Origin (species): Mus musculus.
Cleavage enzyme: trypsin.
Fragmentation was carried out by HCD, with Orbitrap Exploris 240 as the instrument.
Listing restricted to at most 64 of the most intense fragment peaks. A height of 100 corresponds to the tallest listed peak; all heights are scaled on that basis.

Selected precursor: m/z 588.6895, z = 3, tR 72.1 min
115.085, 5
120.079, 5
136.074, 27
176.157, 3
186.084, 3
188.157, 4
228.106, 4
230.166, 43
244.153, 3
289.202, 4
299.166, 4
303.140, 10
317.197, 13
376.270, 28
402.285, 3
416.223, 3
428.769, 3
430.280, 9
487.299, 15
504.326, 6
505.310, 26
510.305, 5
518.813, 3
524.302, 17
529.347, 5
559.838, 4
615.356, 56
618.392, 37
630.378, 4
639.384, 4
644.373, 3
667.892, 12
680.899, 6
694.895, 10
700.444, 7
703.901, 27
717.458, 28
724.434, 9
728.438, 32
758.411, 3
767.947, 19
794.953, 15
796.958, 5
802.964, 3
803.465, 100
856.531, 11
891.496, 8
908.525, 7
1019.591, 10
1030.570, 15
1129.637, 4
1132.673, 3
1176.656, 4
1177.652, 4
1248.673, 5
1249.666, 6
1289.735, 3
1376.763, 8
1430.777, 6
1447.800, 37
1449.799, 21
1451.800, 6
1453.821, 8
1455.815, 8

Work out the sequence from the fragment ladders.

In neutral form, the 3+ precursor at m/z 588.6895 has a mass of 1763.047 Da.

y series, C-terminal residue first, counted from water plus a proton (19.018):
y1 376.270: +357.252 = K(+229.16)
y2 505.310: +129.040 = E
y3 618.392: +113.082 = L/I
y4 717.458: +99.066 = V
Last y ion to whole peptide (MH+): 1046.60 = unidentified residues

b ladder as read from the N-terminus, with a proton (1.007) as the base:
b1 317.197: +316.190 = S with the terminal +229.16
b2 430.280: +113.083 = L/I
b3 487.299: +57.019 = G
b4 615.356: +128.057 = Q
b5 728.438: +113.082 = L/I
b6 891.496: +163.058 = Y

b 891.496 plus y 717.458 differs from the neutral mass plus two protons by 156.11 = R

Peptide: [+229.1629]-SLGQIYRVLEK[+229.1629] | calculated mass: 1763.071 Da. Note that the steps do not separate L from I.

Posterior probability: 99%
Fragment annotation:
mz,ion
136.074,immonium Y
186.084,GQ internal
230.166,whole tag
244.153,y2-H2O++
289.202,a1
299.166,LGQ internal
317.197,b1
376.270,y1
402.285,a2
428.769,y5-NH3++
430.280,b2
487.299,b3
505.310,y2
510.305,y6-NH3++
518.813,y6++
524.302,b7++
615.356,b4
618.392,y3
630.378,b9++
639.384,y8++
667.892,y9++
694.895,b10++
700.444,a5
717.458,y4
724.434,y10++
728.438,b5
856.531,y5-NH3
891.496,b6
1019.591,y6-NH3
1030.570,b7-NH3
1129.637,b8-NH3
1132.673,y7-NH3